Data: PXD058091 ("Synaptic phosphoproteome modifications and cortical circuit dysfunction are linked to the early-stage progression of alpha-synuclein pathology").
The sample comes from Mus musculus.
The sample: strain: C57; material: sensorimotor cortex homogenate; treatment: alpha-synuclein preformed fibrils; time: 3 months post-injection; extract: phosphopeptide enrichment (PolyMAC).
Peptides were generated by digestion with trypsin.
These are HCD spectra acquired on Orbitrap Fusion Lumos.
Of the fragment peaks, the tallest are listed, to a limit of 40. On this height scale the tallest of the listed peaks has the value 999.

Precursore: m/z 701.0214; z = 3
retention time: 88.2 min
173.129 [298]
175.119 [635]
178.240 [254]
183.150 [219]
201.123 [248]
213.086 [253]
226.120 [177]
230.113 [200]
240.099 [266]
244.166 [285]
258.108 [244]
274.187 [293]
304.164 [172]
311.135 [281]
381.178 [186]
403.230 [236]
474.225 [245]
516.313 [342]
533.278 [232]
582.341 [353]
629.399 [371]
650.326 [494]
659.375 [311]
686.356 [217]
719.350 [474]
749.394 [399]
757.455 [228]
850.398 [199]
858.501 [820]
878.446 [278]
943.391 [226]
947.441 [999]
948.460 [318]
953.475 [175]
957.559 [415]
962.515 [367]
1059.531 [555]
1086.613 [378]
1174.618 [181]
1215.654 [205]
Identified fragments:
175.12,y1
230.11,a2
240.10,b2-H2O
258.11,b2
304.16,y2
311.14,b3-H2O
403.23,y3
516.31,y4
629.40,y5
757.46,y6
858.50,y7
878.45,y16-NH3 2+
1086.61,y9
Plausible peptides:
#1 EQAADTEAAQEVTQLLVER (0.99)
PTMs: none
Molecular formula: C87H145N25O35
Precursor mass error: +4.2 ppm
Explained intensity: 34%
Bond coverage: 9 of 18
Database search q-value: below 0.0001
From protein: AP-3 complex subunit delta-1 (Ap3d1, O54774)
Order not fixed by the main ion series: E1-Q2, A3-Q10, E11-V12